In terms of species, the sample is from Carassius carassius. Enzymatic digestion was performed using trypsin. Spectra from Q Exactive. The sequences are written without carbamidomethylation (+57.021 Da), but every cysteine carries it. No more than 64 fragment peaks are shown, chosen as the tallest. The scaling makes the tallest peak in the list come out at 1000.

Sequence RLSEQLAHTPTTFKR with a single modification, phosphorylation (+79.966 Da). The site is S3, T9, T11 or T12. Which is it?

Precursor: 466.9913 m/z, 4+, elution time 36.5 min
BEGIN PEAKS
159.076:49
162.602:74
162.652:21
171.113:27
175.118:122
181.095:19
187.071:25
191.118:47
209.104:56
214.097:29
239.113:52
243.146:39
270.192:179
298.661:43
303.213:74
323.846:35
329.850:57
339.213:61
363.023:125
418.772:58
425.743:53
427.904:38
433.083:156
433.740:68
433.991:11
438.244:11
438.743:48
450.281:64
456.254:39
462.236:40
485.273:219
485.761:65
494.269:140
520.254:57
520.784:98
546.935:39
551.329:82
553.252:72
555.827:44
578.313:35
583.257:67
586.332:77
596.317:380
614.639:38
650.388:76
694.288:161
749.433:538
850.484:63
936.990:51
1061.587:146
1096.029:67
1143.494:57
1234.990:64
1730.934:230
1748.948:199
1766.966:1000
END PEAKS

S3 bears the modification, and the peptide is RLS[Phospho]EQLAHTPTTFKR. S3, not T9, is consistent with y_8++ at 494.269, y_10++ at 586.332 and b_5+ at 694.288. A fit to y_8++ at 494.269, b_5+ at 694.288 and y_6+ at 749.433 is obtained with S3 and not with T11. Fits S3, not T12: y_8++ at 494.269, b_5+ at 694.288 and y_6+ at 749.433.

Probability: 0.99
Annotated peaks: y_6+ = 749.43, b_5-H3PO4+ = 596.32, b_2+ = 270.19, b_5+ = 694.29, y_8++ = 494.27, y_1+ = 175.12, y_9-H2O++ = 520.78, y_4+ = 551.33, y_10++ = 586.33, y_2+ = 303.21, y_8-NH3++ = 485.76, y_3+ = 450.28, b_3-H3PO4+ = 339.21, y_8+++ = 329.85, int. AH = 209.10, y_7++ = 425.74, int. HT = 239.11, b_5-H3PO4++ = 298.66